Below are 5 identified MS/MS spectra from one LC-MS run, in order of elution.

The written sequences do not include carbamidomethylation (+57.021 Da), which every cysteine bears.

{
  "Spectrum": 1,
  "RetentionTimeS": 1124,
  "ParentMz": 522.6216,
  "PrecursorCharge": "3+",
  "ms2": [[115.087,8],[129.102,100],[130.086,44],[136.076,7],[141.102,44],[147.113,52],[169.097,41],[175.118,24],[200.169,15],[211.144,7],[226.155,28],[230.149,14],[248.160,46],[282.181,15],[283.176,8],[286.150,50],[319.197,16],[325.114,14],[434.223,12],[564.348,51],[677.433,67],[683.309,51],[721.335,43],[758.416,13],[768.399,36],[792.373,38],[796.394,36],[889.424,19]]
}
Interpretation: LGPKPALPAGTEDTAK, 90%
Assignments: 129.102: y_1-H2O | 130.086: y_1-NH3 | 147.113: y_1 | 282.181: int. PAL | 283.176: int. GPK | 319.197: y_3 | 434.223: y_4 | 564.348: b_6 | 677.433: b_7 | 721.335: y_7 | 792.373: y_8 | 889.424: y_9

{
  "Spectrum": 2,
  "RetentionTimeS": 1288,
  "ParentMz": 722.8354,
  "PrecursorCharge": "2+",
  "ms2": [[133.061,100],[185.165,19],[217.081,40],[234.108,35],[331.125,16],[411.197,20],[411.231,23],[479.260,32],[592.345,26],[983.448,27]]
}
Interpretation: VIEHIM[Oxidation]EDLDTN, 90%
Assignments: 133.061: y_1 | 185.165: a_2 | 217.081: y_2-NH3 | 234.108: y_2 | 331.125: y_3-H2O | 479.260: b_4 | 592.345: b_5 | 983.448: b_8

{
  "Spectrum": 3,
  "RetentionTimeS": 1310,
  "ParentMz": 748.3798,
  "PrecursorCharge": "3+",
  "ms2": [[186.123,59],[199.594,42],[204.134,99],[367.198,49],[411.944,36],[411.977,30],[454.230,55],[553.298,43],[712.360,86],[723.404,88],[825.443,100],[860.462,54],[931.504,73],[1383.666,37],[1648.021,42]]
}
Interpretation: KGDSGGPLLCNNVAHGIVSYGK, 90%
Assignments: 186.123: b_2 | 204.134: y_2 | 367.198: y_3 | 454.230: y_4 | 553.298: y_5 | 712.360: b_8 | 723.404: y_7 | 825.443: b_9 | 860.462: y_8 | 931.504: y_9 | 1383.666: b_14

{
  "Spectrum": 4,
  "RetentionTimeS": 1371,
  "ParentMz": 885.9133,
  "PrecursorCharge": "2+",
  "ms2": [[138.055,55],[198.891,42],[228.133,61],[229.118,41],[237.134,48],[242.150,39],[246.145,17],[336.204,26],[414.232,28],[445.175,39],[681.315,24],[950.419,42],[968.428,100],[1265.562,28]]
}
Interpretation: VHVSEEGTEPEAM[Oxidation]LQV, 90%
Assignments: 228.133: y_2-H2O | 229.118: y_2-NH3 | 237.134: b_2 | 242.150: int. LQ | 246.145: y_2 | 336.204: b_3 | 445.175: int. PEAM[Oxidation] | 681.315: b_6 | 950.419: b_9-H2O | 968.428: b_9 | 1265.562: b_12

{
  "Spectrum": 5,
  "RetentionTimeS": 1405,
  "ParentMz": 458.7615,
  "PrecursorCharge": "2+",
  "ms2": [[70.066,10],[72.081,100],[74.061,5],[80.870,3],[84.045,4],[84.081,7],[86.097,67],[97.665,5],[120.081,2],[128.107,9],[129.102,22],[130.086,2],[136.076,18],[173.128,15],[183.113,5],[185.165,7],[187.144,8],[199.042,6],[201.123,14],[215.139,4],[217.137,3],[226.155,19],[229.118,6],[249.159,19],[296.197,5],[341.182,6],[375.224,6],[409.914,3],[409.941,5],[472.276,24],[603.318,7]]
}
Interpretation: VTIMPKDI, 99%
Assignments: 70.066: Imm-P | 72.081: Imm-V | 74.061: Imm-T | 84.081: Imm-K-NH3 | 86.097: Imm-L/I | 173.128: a_2 | 183.113: b_2-H2O | 187.144: int. TI-CO | 201.123: b_2 | 215.139: int. TI | 226.155: int. PK | 229.118: y_2-H2O | 296.197: b_3-H2O | 341.182: int. PKD | 375.224: y_3 | 472.276: y_4 | 603.318: y_5

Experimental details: Sample source (organism): Homo sapiens. Protease used: trypsin. Instrument used: Q Exactive.